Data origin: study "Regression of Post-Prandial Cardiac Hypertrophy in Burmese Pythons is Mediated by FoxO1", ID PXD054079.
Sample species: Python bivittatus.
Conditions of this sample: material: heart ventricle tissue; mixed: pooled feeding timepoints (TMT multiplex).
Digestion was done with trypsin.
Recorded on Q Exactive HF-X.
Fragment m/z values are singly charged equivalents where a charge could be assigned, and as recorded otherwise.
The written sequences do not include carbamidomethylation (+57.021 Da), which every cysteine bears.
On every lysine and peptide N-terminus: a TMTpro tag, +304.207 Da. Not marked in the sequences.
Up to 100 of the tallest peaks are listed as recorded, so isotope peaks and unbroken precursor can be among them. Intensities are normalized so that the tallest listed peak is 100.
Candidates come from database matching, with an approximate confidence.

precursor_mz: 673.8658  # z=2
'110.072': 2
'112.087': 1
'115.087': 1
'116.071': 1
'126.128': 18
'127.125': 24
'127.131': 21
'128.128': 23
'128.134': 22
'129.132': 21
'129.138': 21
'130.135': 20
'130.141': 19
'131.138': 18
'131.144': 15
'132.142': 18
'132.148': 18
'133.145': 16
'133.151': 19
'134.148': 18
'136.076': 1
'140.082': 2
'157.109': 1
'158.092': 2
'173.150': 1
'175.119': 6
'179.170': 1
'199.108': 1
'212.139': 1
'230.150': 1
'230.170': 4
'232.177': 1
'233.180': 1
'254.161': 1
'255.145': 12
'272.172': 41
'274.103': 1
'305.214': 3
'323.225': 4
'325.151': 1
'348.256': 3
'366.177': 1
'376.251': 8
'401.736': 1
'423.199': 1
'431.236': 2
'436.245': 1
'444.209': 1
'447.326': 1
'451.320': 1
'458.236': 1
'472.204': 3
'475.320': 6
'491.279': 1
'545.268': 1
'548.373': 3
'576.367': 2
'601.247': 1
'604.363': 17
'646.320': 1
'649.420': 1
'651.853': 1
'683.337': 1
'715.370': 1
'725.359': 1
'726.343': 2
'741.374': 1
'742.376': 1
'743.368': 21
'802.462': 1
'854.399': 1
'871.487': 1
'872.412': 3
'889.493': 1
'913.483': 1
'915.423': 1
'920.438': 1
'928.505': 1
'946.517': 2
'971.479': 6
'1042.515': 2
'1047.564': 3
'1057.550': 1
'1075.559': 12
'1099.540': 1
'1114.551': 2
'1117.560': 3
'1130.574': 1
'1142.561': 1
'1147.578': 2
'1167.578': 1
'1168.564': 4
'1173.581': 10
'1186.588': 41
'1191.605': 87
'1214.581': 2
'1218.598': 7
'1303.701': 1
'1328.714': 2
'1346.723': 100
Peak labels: 175.12 = y1 +R, 272.17 = y2 +P, 458.24 = y4 +GE, 545.27 = y5 +S, 646.32 = y6 +T, 743.37 = y7 +P, 872.41 = y8 +E, 971.48 = y9 +V, 376.25 = b1 +A, 475.32 = b2 +V, 604.36 = b3 +E, 802.46 = b5 +PT, 889.49 = b6 +S, 946.52 = b7 +G, 1075.56 = b8 +E, 157.11 = y1-18, 158.09 = y1-17, 254.16 = y2-18, 255.15 = y2-17, 725.36 = y7-18, 726.34 = y7-17, 854.40 = y8-18, 871.49 = b6-18, 928.51 = b7-18, 1057.55 = b8-18, 348.26 = a1, 447.33 = a2, 576.37 = a3, 1047.56 = a8, 1346.72 = precursor, 274.10 = SGE internal, 472.20 = PTSGE internal, 112.09 = immonium R-17, 305.21 = whole tag, 126.13 = reporter, 127.13 = reporter, 127.13 = reporter, 128.13 = reporter, 128.13 = reporter, 129.13 = reporter, 129.14 = reporter, 130.14 = reporter, 130.14 = reporter, 131.14 = reporter, 131.14 = reporter, 132.14 = reporter, 132.15 = reporter, 133.15 = reporter, 133.15 = reporter, 134.15 = reporter
ID: AVEPTSGEPR
Certainty: near certain, 99%
Theoretical neutral mass: 1345.7162 Da
Explained intensity: 74%
Bond coverage: 9 of 9
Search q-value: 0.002
Protein match: Talin-2 isoform X1 (TLN2, A0A9F2NHH7)
Location: 628-637
Species: Python bivittatus